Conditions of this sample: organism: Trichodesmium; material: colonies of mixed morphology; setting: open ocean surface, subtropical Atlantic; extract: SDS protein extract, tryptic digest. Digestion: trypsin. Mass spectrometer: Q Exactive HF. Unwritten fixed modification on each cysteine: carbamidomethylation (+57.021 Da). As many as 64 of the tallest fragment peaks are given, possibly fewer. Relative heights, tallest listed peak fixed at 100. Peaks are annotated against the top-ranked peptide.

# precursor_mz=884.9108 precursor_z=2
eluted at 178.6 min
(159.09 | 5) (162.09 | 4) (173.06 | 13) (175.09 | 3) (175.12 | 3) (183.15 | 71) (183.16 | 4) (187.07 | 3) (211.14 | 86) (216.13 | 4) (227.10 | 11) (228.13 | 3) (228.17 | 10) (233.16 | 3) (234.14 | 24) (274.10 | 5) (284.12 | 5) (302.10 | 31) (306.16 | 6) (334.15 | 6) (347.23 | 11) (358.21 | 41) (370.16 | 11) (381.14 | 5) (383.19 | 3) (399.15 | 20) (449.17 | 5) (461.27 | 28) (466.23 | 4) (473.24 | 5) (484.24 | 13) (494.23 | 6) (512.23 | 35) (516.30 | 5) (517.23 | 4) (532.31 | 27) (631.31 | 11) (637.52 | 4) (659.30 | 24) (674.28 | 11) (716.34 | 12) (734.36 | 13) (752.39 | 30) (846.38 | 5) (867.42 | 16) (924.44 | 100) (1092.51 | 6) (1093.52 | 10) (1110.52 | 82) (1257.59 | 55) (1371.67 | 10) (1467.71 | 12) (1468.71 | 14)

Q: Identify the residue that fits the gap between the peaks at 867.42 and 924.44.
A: The residue mass of glycine (G) is 57.02, which matches the gap of 57.02.

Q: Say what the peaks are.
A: {"y2": 234.14, "y3": 347.23, "y4": 461.27, "y5": 532.31, "y7": 752.39, "y8": 867.42, "y9": 924.44, "y10": 1110.52, "y11": 1257.59, "y13": 1467.71, "y13++": 734.36, "b2": 173.06, "b3": 302.10, "b4": 399.15, "b5": 512.23, "b6": 659.30, "y2-H2O": 216.13, "y10-H2O": 1092.51, "b4-H2O": 381.14, "b5-H2O": 494.23, "a3": 274.10, "a5": 484.24, "a6": 631.31, "internal PL-CO": 183.15, "internal GE": 187.07, "internal PL": 211.14, "internal EP": 227.10, "internal NL": 228.13, "internal GEP": 284.12, "internal FW-CO": 306.16, "internal FW": 334.15, "internal PLF": 358.21, "internal PLFWGD": 716.34, "imm(W)": 159.09, "y13 13C": 1468.71}

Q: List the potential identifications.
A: DGEPLFWGDGYANLSK
Reliability: very strong
Competing matches: n/a

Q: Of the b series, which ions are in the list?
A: b2, b3, b4, b5 and b6.

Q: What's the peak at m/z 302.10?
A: m/z 302.10 is due to b3, that is, the first 3 residues (DGE), charge 1+.

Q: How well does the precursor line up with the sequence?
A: The computed m/z is 884.9125; the error is therefore -1.9 ppm.

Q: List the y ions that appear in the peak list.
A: y2, y3, y4, y5, y7, y8, y9, y10, y11 and y13.